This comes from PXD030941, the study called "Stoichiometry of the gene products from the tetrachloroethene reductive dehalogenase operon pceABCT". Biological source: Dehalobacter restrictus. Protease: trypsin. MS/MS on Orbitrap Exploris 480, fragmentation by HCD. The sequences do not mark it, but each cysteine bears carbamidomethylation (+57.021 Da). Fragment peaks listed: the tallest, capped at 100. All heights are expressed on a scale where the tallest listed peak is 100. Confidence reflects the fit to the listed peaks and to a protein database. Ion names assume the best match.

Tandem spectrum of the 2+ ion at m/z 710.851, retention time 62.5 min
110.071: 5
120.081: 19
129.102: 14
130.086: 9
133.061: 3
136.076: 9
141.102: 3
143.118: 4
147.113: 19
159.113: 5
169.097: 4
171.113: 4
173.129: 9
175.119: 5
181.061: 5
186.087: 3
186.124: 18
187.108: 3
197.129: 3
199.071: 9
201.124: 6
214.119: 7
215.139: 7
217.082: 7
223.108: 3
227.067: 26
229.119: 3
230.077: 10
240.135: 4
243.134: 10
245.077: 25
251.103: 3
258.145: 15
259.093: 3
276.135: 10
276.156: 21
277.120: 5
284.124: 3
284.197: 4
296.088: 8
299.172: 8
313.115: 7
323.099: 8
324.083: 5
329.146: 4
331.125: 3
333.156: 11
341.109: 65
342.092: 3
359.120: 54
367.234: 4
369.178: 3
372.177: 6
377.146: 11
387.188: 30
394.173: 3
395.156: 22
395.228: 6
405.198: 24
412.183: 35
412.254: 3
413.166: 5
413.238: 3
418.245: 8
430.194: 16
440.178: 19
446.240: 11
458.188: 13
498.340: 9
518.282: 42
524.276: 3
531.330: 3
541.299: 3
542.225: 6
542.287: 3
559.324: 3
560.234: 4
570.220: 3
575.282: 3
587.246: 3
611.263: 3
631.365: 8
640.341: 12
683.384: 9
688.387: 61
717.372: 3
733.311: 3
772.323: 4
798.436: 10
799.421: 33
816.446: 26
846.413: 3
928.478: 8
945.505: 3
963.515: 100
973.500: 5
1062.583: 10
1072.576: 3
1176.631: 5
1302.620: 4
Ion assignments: 147.113 y(1) +K, 276.156 y(2) +E, 405.198 y(3) +E, 518.282 y(4) +I, 631.365 y(5) +I, 688.387 y(6) +G, 816.446 y(7) +Q, 963.515 y(8) +F, 1062.583 y(9) +V, 1176.631 y(10) +N, 245.077 b(2) +ED, 359.120 b(3) +N, 458.188 b(4) +V, 733.311 b(6) +FQ, 129.102 y(1)-18, 130.086 y(1)-17, 258.145 y(2)-18, 387.188 y(3)-18, 798.436 y(7)-18, 799.421 y(7)-17, 945.505 y(8)-18, 227.067 b(2)-18, 341.109 b(3)-18, 342.092 b(3)-17, 440.178 b(4)-18, 587.246 b(5)-18, 772.323 b(7)-18, 217.082 a(2), 331.125 a(3), 430.194 a(4), 143.118 GI-28 internal, 171.113 GI internal, 186.087 QG internal, 186.124 NV-28 internal, 214.119 NV internal, 215.139 IE-28 internal, 230.077 DN internal, 243.134 IE internal, 259.093 EE internal, 276.135 FQ internal, 284.197 GII internal, 299.172 QGI internal, 329.146 DNV internal, 333.156 FQG internal, 372.177 IEE internal, 412.254 QGII internal, 413.238 GIIE internal, 446.240 FQGI internal, 120.081 Imm-F
Likeliest peptide: EDNVFQGIIEEK
Certainty: confident
Also possible: none found
Mods: none
Chemical formula: C62H97N15O23
Monoisotopic mass: 1419.6882 Da
Bond coverage: 10 of 11
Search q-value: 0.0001
Species: Dehalobacter restrictus
Measured neutral mass: 1419.687 Da
Residues whose order the peaks leave open: E1-D2